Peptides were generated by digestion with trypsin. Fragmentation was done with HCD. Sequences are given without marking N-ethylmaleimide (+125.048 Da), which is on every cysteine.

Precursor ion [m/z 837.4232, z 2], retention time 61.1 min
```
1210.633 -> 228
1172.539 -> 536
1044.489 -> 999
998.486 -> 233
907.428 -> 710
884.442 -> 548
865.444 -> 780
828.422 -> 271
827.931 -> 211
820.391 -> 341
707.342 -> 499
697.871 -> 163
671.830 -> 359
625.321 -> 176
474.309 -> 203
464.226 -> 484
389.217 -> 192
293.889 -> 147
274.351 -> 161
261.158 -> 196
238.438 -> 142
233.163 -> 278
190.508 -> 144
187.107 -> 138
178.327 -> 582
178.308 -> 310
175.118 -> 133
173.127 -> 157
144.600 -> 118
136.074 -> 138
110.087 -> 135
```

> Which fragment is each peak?
175.118 y1; 233.163 a2; 261.158 b2; 389.217 b4; 464.226 y4; 671.830 y12(2+); 707.342 y13(2+); 820.391 y7; 828.422 prec-18(2+); 907.428 y8; 1044.489 y9; 1172.539 y10; 1210.633 b11

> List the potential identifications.
* LFAGLQHSLQDMGTR (confidence 0.99)

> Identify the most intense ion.
The peak at m/z 1044.489 comes from y9, that is, the last 9 residues (HSLQDMGTR), charge 1+.